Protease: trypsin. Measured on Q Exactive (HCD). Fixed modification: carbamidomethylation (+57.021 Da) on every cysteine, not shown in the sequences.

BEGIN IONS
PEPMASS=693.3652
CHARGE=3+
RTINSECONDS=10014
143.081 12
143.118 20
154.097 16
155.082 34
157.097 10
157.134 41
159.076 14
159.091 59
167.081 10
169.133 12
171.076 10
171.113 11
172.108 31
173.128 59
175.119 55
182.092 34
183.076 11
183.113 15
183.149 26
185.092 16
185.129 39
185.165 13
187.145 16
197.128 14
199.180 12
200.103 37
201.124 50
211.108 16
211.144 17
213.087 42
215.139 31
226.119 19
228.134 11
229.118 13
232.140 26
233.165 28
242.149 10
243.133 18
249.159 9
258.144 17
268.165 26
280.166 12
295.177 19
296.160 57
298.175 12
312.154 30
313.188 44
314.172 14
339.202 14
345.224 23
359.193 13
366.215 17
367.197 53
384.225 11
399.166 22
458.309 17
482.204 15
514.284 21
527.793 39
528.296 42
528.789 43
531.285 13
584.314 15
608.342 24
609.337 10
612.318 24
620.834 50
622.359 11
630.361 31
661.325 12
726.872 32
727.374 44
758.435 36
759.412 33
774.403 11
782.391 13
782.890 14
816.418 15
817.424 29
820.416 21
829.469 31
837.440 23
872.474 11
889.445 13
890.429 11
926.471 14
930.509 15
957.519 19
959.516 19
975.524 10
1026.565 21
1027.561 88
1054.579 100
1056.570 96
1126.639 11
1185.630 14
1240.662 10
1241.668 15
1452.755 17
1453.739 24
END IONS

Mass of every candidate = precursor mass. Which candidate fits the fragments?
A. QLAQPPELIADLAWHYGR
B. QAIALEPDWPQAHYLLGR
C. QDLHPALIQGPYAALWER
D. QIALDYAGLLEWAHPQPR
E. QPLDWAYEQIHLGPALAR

Selected: B, QAIALEPDWPQAHYLLGR. Tally of matched b and y ions: 5 for A, 16 for B, 2 for C, 4 for D and 4 for E.

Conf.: secure
Labelled peaks:
159.091: immonium W
172.108: a2
175.119: y1
182.092: b2-H2O
183.076: b2-NH3
200.103: b2
232.140: y2
295.177: b3-H2O
296.160: b3-NH3
313.188: b3
314.172: internal ALE
345.224: y3
366.215: b4-H2O
367.197: b4-NH3
384.225: b4
399.166: internal PDW
458.309: y4
527.793: y9 2+
528.296: y9 2+ 13C
608.342: b6-H2O
612.318: y10-NH3 2+
620.834: y10 2+
726.872: y12 2+
727.374: y12 2+ 13C
758.435: y6
782.391: y13-H2O 2+
782.890: y13-NH3 2+
820.416: b8-H2O
829.469: y7
957.519: y8
975.524: y17 2+
1054.579: y9
1240.662: y10
1241.668: y10 13C